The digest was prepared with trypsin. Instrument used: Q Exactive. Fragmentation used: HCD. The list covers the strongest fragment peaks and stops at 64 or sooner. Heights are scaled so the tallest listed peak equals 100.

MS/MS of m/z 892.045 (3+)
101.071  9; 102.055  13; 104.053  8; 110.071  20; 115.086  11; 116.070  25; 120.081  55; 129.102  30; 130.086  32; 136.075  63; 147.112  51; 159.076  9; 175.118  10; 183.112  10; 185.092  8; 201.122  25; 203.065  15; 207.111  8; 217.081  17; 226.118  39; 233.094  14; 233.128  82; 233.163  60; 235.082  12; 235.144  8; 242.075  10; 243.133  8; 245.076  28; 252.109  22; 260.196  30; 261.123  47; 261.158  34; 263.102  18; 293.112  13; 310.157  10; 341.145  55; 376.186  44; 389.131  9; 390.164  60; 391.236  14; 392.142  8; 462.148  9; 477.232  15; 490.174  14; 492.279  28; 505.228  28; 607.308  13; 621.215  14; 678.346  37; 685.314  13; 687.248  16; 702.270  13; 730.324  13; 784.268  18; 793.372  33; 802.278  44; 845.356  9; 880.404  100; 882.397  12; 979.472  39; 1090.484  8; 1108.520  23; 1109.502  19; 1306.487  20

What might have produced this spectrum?
IFDEPQDSGSDDPYEVSDADTMIK (prob. 0.99)

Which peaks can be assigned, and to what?
imm(Q) = 101.071, imm(E) = 102.055, imm(M) = 104.053, imm(F) = 120.081, y1-H2O = 129.102, y1-NH3 = 130.086, imm(Y) = 136.075, y1 = 147.112, internal DS = 203.065, internal DT = 217.081, internal PQ = 226.118, internal TM = 233.094, internal PY-CO = 233.128, a2 = 233.163, internal DE = 245.076, y2 = 260.196, internal PY = 261.123, b2 = 261.158, internal FD = 263.102, internal YE = 293.112, internal PQD = 341.145, b3 = 376.186, internal SDAD = 389.131, internal PYE = 390.164, y3 = 391.236, internal FDE = 392.142, a4 = 477.232, y4 = 492.279, b4 = 505.228, y5 = 607.308, y6 = 678.346, y7 = 793.372, b7 = 845.356, y8 = 880.404, y9 = 979.472, y10 = 1108.520, b12 = 1306.487

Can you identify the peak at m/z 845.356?
The identity of the m/z 845.356 peak is b7: the first 7 residues (IFDEPQD), charge 1+.